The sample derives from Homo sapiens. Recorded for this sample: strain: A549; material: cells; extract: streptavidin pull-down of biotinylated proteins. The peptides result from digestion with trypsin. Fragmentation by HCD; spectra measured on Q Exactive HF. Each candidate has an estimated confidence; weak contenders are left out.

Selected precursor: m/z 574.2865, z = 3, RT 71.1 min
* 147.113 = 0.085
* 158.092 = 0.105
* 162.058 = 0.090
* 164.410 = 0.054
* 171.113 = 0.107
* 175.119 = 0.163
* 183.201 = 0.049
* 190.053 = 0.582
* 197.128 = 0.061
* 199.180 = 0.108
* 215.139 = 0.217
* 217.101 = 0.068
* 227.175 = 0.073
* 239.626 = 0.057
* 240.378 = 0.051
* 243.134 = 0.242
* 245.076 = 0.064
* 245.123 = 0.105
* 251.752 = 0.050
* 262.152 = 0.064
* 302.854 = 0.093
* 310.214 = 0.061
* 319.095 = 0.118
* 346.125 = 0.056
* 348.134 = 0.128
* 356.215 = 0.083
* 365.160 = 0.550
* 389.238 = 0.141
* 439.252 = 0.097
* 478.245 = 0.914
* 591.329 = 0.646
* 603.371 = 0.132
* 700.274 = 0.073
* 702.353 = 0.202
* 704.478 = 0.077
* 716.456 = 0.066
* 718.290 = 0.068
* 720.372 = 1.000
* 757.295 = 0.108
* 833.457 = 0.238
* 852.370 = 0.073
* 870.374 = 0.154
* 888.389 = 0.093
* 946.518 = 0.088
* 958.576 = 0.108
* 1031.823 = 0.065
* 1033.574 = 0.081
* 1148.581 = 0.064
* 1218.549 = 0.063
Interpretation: GLGTDEDSLIEIICSR
Match probability: 99%
Runners-up: none in contention
Modified residues: none
Elemental formula: C71H121N19O28S
Calculated mass: 1719.8349 Da
Mass error: +1.6 ppm
Share of listed intensity explained: 68%
Assignments: [(175.12, "y1+"), (262.15, "y2+"), (365.16, "y3+"), (478.25, "y4+"), (239.63, "y4++"), (591.33, "y5+"), (720.37, "y6+"), (833.46, "y7+"), (1033.57, "y9+"), (171.11, "b2+"), (888.39, "b9+"), (158.09, "y1-NH3+"), (245.12, "y2-NH3+"), (348.13, "y3-NH3+"), (702.35, "y6-H2O+"), (757.30, "b8-H2O+"), (199.18, "internal-LI-CO"), (215.14, "internal-IE-CO"), (217.10, "internal-IC"), (227.18, "internal-LI"), (243.13, "internal-IE"), (245.08, "internal-DE"), (346.13, "internal-TDE"), (356.22, "internal-LIE")]